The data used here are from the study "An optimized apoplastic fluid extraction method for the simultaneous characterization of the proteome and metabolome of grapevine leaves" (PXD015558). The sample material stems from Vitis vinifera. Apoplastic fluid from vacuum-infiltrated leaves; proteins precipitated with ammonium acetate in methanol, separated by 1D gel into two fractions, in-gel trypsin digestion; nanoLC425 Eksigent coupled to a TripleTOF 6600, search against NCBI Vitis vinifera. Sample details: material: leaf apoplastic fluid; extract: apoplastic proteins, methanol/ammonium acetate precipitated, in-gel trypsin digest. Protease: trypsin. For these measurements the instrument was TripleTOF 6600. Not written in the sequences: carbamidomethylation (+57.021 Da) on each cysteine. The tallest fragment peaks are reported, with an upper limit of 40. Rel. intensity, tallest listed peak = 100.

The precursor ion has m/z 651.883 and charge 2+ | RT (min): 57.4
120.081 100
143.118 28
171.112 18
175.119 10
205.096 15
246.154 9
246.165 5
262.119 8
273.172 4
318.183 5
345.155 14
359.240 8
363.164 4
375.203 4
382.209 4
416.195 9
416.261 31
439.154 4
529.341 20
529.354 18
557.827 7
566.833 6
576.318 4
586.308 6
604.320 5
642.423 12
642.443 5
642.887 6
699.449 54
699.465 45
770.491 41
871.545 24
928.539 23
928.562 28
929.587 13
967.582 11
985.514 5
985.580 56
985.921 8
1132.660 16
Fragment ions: y1 = 175.119 | y2 = 246.154 | y3 = 359.240 | y4 = 416.261 | y5 = 529.341 | y6 = 642.423 | y7 = 699.449 | y8 = 770.491 | y9 = 871.545 | y10 = 928.562 | y11 = 985.580 | y12 = 1132.660 | y12(2+) = 566.833 | b2 = 171.112 | b3 = 318.183 | b4 = 375.203 | b7 = 604.320 | y11-H2O = 967.582 | y12-H2O(2+) = 557.827 | b7-H2O = 586.308 | a2 = 143.118 | a7 = 576.318 | prec-H2O(2+) = 642.887 | internal-FG = 205.096 | internal-FGG = 262.119 | internal-FGGT = 363.164 | immonium F = 120.081
ID: GLFGGTAGLLGLAR
Posterior probability: 99%
Modifications: none
Matched intensity: 77%
Backbone bonds with an ion: 12 of 13
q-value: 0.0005
Residues whose order the peaks leave open: G1-L2